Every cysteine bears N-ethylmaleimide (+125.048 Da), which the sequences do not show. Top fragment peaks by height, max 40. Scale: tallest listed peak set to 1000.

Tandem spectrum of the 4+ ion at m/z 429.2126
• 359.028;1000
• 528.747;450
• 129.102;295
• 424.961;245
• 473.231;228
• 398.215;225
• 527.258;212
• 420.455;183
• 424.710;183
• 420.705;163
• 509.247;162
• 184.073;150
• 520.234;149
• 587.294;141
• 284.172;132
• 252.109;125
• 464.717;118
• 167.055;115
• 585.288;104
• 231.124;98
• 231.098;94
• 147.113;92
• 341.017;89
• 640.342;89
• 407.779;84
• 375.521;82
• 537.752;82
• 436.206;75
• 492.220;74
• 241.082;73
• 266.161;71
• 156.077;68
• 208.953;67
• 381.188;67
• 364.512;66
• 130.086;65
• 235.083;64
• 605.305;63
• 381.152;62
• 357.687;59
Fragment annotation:
  528.747 b9-H2O²⁺
  129.102 y1-H2O
  424.961 prec-NH3⁴⁺
  398.215 y3
  527.258 y4
  424.710 prec-H2O⁴⁺
  509.247 y4-H2O
  284.172 y2
  252.109 internal NH
  464.717 b8-H2O²⁺
  585.288 b10-H2O²⁺
  231.098 a2
  147.113 y1
  640.342 y5
  537.752 b9²⁺
  436.206 b7-H2O²⁺
  241.082 b2-H2O
  266.161 y2-H2O
  381.188 y3-NH3
  364.512 y9³⁺
  130.086 y1-NH3
  605.305 b5-H2O
  381.152 internal ENH
Top hit: EEVKHHEGQLENHK (good)
PTMs: none
Theoretical neutral mass: 1712.8230 Da
Bond coverage: 6 of 13
From protein: ATPase inhibitor mai-2, mitochondrial (mai-2, O44441)
Residues: 73-86
Taxon: Caenorhabditis elegans
Observed mass: 1712.821 Da
Order taken from the database: E1-H5, H6-Q9

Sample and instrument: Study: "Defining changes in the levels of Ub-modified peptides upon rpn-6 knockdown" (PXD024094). Source species: Caenorhabditis elegans. Experimental condition: material: whole worms; genotype: wild type; time: day 5 of adulthood; extract: diGly (K-ε-GG) peptide enrichment; treatment: vector RNAi (control). The peptides result from digestion with trypsin. Spectra were acquired by HCD fragmentation; the instrument was Q Exactive HF.